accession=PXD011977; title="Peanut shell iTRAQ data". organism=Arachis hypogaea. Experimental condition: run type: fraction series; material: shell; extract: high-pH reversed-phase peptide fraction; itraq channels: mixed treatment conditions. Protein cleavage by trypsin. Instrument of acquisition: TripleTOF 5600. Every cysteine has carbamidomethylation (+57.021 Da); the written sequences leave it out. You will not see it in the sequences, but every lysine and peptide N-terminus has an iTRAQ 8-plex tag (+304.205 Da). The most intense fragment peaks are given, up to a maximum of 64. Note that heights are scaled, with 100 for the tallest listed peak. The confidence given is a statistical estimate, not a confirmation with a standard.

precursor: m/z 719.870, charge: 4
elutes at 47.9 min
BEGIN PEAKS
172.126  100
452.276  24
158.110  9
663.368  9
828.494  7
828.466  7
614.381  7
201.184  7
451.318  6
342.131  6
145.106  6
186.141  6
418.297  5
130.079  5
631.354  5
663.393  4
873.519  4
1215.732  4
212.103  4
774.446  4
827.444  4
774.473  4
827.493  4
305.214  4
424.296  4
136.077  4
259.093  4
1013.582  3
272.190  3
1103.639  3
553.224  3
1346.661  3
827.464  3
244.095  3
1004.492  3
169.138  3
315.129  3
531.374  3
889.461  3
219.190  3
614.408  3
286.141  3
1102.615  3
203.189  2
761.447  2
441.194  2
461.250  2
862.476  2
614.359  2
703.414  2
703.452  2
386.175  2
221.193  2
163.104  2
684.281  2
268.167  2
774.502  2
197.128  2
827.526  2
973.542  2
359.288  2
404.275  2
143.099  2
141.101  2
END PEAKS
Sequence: FPNPEDVNEAAIGDLQTFYK
Estimated confidence: 0.90
Explained intensity: 20% | Backbone bonds with an ion: 9 of 19 | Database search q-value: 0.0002 | Precursor neutral mass: 2875.451 Da | Order taken from the database: P2-N3, P4-E5, V7-E9, A10-D14, L15-T17
Peak labels: Y immonium = 136.077, cleaved tag = 305.214, y1 = 451.318, b1 = 452.276, y2 = 614.381, b3 = 663.368, y3 = 761.447, b5 = 889.461, y5-NH3 = 973.542, b6 = 1004.492, y6 = 1103.639, b9 = 1346.661